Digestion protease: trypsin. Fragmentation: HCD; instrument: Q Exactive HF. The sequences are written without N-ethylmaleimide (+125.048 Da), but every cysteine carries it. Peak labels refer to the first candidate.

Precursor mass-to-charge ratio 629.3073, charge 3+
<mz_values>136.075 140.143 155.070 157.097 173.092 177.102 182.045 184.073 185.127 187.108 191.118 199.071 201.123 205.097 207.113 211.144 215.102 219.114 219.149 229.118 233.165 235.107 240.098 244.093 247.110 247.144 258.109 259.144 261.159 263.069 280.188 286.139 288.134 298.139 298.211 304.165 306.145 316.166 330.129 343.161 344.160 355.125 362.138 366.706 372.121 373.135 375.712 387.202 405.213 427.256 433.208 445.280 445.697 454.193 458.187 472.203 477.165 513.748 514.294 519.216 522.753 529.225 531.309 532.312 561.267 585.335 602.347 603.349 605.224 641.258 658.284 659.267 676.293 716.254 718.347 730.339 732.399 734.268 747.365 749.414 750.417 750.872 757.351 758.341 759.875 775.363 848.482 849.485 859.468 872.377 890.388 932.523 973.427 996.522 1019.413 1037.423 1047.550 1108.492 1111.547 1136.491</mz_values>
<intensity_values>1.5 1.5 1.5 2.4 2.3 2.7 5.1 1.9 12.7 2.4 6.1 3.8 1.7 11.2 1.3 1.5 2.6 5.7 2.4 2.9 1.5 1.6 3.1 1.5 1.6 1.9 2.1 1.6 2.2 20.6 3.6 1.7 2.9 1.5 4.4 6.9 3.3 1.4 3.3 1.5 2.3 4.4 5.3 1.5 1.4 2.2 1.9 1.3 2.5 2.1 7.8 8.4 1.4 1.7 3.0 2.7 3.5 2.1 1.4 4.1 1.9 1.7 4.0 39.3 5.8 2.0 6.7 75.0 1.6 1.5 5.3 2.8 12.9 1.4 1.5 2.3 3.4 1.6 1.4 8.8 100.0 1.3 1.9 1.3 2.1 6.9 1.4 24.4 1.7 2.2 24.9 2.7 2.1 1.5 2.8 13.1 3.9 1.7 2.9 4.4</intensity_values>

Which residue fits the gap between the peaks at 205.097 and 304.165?
Here the gap is 99.068, a match for valine (V) with its residue mass of 99.068.

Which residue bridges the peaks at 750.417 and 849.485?
Taking the difference yields 99.068, in agreement with valine (V), residue mass 99.068.

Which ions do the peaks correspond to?
750.417 -> y6; 603.349 -> y5; 532.312 -> y4; 890.388 -> b8; 849.485 -> y7; 263.069 -> internal DM[Oxidation]; 1037.423 -> b9; 676.293 -> b6; 185.127 -> y1; 205.097 -> b2; 445.280 -> y3; 433.208 -> b4; 775.363 -> b7; 304.165 -> b3; 191.118 -> internal FA-CO; 561.267 -> b5; 219.114 -> internal FA; 658.284 -> b6-H2O; 362.138 -> internal VDM[Oxidation]; 1136.491 -> b10; 355.125 -> internal EQD-H2O; 298.211 -> y2; 1047.550 -> y9-CH4SO; 477.165 -> internal DVDM[Oxidation]; 732.399 -> y6-H2O; 306.145 -> internal FAS; 330.129 -> internal DVD; 240.098 -> internal EQ-H2O; 458.187 -> internal QDVD; 1111.547 -> y9; 288.134 -> internal FAS-H2O; 229.118 -> internal VE; 659.267 -> b6-NH3; 1019.413 -> b9-H2O; 932.523 -> y8-CH4SO; 177.102 -> a2; 472.203 -> internal VEQD; 215.102 -> internal DV; 405.213 -> a4; 157.097 -> internal GV; 219.149 -> internal VF-CO; 187.108 -> internal DV-CO; 261.159 -> internal FI; 373.135 -> internal EQD; 872.377 -> b8-H2O; 973.427 -> b9-CH4SO; 258.109 -> internal EQ; 585.335 -> y5-H2O; 757.351 -> b7-H2O; 247.144 -> internal VF; 375.712 -> y6²⁺; 201.123 -> internal VE-CO; 286.139 -> internal GVE; 1108.492 -> a10; 247.110 -> internal M[Oxidation]V; 235.107 -> internal SF; 366.706 -> y6-H2O²⁺; 343.161 -> internal QDV; 996.522 -> y8; 244.093 -> internal QD; 233.165 -> internal FI-CO; 718.347 -> y12-H2O²⁺; 747.365 -> a7; 207.113 -> internal SF-CO; 758.341 -> b7-NH3

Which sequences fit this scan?
FGVEQDVDM[Oxidation]VFASFIR[Label:13C(6)15N(4)]
Confidence: very strong

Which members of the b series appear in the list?
b2, b3, b4, b5, b6, b7, b8, b9 and b10.

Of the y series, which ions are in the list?
y1, y2, y3, y4, y5, y6, y7, y8 and y9.